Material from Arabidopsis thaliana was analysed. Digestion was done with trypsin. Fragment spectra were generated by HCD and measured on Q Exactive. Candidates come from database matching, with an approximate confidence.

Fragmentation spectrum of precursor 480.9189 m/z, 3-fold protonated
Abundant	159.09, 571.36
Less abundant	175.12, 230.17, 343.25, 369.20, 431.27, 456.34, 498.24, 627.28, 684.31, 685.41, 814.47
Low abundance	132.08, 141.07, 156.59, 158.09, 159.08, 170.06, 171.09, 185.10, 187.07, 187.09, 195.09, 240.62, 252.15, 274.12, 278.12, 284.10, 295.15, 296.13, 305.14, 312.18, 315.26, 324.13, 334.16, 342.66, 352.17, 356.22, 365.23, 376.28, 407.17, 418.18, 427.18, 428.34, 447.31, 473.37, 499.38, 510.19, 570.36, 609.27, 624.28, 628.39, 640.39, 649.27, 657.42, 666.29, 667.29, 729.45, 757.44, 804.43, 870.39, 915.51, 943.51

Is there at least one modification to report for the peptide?
Yes; a TMT 6/10/11-plex tag on the N-terminus.

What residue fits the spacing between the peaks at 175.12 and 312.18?
The difference is 137.06, which corresponds to histidine (H), residue mass 137.06.

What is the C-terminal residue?
That is arginine (R).

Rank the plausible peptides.
(tmt)-LLDWGEEGHR
Match confidence: 0.99

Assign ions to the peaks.
156.59 [y2(2+)] | 158.09 [y1-NH3] | 159.08 [GE-CO internal] | 159.09 [imm(W)] | 175.12 [y1] | 185.10 [y3(2+)] | 187.07 [GE internal] | 195.09 [GH internal] | 230.17 [intact tag] | 240.62 [y4-H2O(2+)] | 295.15 [y2-NH3] | 305.14 [y5-H2O(2+)] | 312.18 [y2] | 315.26 [a1] | 324.13 [EGH internal] | 342.66 [y6(2+)] | 343.25 [b1] | 352.17 [y3-NH3] | 369.20 [y3] | 427.18 [y7-NH3(2+)] | 428.34 [a2] | 456.34 [b2] | 498.24 [y4] | 571.36 [b3] | 609.27 [y5-H2O] | 627.28 [y5] | 666.29 [y6-H2O] | 667.29 [y6-NH3] | 684.31 [y6] | 729.45 [a4] | 757.44 [b4] | 814.47 [b5] | 870.39 [y7] | 915.51 [a6] | 943.51 [b6]

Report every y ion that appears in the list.
y1, y2, y3, y4, y5, y6 and y7.